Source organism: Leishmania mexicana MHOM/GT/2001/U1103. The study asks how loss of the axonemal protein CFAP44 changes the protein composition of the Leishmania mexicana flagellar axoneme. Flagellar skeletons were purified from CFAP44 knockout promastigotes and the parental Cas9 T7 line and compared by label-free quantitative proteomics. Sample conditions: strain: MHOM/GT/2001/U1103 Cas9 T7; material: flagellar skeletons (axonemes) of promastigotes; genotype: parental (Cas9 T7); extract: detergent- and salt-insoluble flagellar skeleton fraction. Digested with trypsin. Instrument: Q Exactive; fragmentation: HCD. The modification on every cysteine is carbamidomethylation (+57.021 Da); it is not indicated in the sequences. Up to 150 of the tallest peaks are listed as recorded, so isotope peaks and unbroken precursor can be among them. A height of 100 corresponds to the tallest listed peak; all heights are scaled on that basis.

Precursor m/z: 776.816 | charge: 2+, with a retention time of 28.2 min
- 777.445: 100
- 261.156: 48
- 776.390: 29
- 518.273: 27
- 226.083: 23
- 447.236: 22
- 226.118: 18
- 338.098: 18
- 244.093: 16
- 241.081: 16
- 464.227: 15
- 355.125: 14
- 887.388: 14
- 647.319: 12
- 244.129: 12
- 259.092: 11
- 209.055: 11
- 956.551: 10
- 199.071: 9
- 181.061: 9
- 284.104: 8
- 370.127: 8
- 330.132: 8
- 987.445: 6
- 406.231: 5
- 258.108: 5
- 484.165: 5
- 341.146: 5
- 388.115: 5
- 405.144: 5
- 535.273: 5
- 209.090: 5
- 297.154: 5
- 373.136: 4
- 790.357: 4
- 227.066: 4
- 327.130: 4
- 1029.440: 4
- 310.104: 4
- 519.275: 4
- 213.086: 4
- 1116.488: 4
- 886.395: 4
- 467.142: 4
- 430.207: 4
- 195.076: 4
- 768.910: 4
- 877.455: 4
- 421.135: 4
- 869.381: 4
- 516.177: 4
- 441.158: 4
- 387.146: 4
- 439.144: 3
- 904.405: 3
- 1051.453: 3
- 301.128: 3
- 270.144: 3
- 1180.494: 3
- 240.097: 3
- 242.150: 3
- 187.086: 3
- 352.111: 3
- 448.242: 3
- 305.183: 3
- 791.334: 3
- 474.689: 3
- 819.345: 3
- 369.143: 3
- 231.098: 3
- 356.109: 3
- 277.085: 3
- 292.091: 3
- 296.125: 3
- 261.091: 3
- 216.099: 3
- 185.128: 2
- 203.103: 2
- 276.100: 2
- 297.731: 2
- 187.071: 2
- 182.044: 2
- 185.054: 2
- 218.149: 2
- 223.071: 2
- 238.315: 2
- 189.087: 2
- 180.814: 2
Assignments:
mz,ion
261.156,y2
447.236,y3
518.273,y4
647.319,y5
1051.453,y8
1180.494,y9
244.093,b2
373.136,b3
244.129,y2-NH3
430.207,y3-NH3
887.388,y7-NH3
226.083,b2-H2O
227.066,b2-NH3
355.125,b3-H2O
356.109,b3-NH3
484.165,b4-H2O
216.099,a2
231.098,int EE-CO
240.097,int QE-H2O
241.081,int EE-H2O
258.108,int QE
259.092,int EE
276.100,int M[+15.9949]Q
277.085,int EM[+15.9949]
301.128,int WN
330.132,int EEA
405.144,int EM[+15.9949]Q
448.242,y3 isotope
519.275,y4 isotope
Possible sequences:
1. ENEEM[+15.9949]QEEAWNK | 99%
Modified residues: oxidation on M5; Formula: C63H93N17O27S; Calculated mass: 1551.6148 Da; Explained intensity: 42%; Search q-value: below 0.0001; Neutral mass: 1551.617 Da